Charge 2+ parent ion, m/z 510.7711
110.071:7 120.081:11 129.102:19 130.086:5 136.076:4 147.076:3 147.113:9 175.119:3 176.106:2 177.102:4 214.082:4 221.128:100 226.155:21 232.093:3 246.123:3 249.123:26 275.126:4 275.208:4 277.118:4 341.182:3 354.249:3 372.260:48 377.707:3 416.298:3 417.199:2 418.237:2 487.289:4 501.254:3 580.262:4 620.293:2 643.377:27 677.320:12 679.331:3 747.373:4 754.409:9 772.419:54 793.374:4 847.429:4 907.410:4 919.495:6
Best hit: TFEGVDPKK [confident]
PTMs: none | Chemical formula: C46H73N11O15 | Error: -1.1 ppm | Explained intensity: 81% | Bonds covered: 7 of 8 | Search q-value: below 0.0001 | Species: Mus musculus | Neutral mass: 1019.528 Da
Peak identities:
  221.128 a2
  772.419 y7
  372.260 y3
  643.377 y6
  249.123 b2
  226.155 int PK
  129.102 y1-H2O
  120.081 F immonium
  754.409 y7-H2O
  147.113 y1
  919.495 y8
  130.086 y1-NH3
  487.289 y4
  277.118 int FE
  275.208 y2
  341.182 int DPK
  377.707 y7-H2O²⁺
  354.249 y3-H2O

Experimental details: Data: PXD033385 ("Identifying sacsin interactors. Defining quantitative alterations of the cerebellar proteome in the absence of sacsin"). Organisms in this study: Homo sapiens and Mus musculus. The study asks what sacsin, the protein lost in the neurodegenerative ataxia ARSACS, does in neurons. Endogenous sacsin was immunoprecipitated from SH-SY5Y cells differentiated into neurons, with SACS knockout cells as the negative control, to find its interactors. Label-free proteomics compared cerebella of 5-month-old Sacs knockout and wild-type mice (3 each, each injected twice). Mouse cerebellum lysed in 8 M urea, in-solution trypsin digestion, label-free nLC-ESI-MS/MS on Orbitrap Exploris 480; sacsin immunoprecipitation eluates from differentiated SH-SY5Y cells analysed on Q Exactive HF. Sample details: strain: C57BL/6; material: cerebellum; genotype: Sacs knockout; extract: whole tissue lysate (8 M urea); method: Orbitrap Exploris 480. Protein digestion was performed with trypsin. Fragment ions were generated by HCD.